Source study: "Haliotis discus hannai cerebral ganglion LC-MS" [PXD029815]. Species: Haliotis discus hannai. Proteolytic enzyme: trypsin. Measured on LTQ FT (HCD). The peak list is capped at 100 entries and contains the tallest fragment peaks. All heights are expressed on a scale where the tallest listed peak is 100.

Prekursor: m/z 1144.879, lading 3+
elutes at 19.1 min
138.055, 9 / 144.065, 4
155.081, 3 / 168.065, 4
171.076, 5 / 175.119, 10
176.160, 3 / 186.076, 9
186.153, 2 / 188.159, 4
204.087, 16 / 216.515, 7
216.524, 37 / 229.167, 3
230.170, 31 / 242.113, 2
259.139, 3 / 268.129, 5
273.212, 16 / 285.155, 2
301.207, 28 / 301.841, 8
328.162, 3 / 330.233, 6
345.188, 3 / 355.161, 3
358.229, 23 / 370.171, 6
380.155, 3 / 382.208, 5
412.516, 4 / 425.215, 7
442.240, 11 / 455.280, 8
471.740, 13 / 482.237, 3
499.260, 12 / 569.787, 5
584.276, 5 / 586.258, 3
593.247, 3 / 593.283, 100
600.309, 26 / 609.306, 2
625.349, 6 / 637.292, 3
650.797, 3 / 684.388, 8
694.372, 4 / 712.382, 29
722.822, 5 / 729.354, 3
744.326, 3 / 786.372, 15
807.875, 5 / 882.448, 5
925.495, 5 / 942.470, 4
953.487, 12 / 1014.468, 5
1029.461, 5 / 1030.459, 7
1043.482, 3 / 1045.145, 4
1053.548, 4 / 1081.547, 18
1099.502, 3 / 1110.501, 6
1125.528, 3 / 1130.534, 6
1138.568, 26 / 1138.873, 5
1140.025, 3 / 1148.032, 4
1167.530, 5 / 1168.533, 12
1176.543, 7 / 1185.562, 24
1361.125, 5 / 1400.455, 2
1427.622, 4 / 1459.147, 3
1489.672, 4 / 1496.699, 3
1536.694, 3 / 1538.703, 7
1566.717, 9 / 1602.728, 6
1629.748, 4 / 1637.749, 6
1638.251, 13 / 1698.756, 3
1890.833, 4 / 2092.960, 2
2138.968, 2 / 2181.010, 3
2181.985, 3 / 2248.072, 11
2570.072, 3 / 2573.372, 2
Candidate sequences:
  [TMT6plex]-AGPP[Oxidation]GSP[Oxidation]GAQGPP[Oxidation]GPSGATGLSGDGGERGETGPP[Oxidation]GR, 75%
Observed mass: 3431.615 Da
Assignments:
y12(2+)	593.283
intact tag	230.170
b6	712.382
b1	301.207
y6	600.309
b11	1138.568
y12	1185.562
b2	358.229
b10	1081.547
a1	273.212
y8	786.372
y9(2+)	471.740
b9	953.487
y12-17	1168.533
y5	499.260
b24	2248.072
y4	442.240
y1	175.119
y35(2+)	1566.717
a6	684.388
b3	455.280
y26(2+)	1176.543
y4-17	425.215
a2	330.233
internal P[Oxidation]GAQ	370.171
b5	625.349
a9	925.495
y22(2+)	1014.468
y12-18(2+)	584.276
internal P[Oxidation]G	171.076
y30(2+)	1361.125
prec-18(3+)	1138.873
y17(2+)	807.875
y15(2+)	722.822
internal GPP[Oxidation]	268.129
b8	882.448
b6-18	694.372
y15-17	1427.622
y33(2+)	1489.672
b35(2+)	1629.748
y25(2+)	1148.032
a10	1053.548
y9	942.470
internal GP	155.081
y18-17	1698.756
y5-17	482.237
y3	345.188
y3-17	328.162
y24(2+)	1099.502
internal PP[Oxidation]GS	355.161
y13(2+)	650.797
y7	729.354
internal P[Oxidation]GA	242.113